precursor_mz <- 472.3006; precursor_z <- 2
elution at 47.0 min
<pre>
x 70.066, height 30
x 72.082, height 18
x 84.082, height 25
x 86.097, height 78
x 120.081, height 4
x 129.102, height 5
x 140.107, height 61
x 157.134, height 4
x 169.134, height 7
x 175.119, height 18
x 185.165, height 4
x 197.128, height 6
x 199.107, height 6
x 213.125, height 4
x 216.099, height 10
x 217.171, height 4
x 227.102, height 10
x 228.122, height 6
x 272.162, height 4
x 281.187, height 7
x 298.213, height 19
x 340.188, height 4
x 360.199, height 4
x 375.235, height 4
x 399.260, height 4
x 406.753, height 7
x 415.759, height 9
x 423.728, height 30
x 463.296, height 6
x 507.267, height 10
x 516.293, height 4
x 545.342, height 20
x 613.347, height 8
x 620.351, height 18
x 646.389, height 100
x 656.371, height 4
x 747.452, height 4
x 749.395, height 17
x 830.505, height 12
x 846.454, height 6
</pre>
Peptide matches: {"LK(+56.03)TGLLSR": "good, 90%"}
Calculated monoisotopic mass: 942.5862 Da
Cleavages seen: 5 of 7
Source protein: Protein SLX4IP (SLX4IP, Q5VYV7)
Protein positions: 263-270
Species: Homo sapiens
Precursor neutral mass: 942.587 Da
Stretches of unproven order: G4-L5, L6-S7
Interpreted peaks:
175.12: y1
375.24: y3
545.34: y5
646.39: y6
830.51: y7
415.76: y7^2
298.21: b2
399.26: b3
406.75: y7-H2O^2
281.19: b2-NH3
463.30: prec-H2O^2
272.16: internal-TGL
86.10: immonium L/I

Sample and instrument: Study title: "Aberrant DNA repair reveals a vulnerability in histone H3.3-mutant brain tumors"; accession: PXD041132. The specimen is from Homo sapiens. Recorded for this sample: strain: U2OS; material: cells (histone gel bands from total extract). Digested with trypsin. Acquisition details: instrument Q Exactive HF, fragmentation HCD.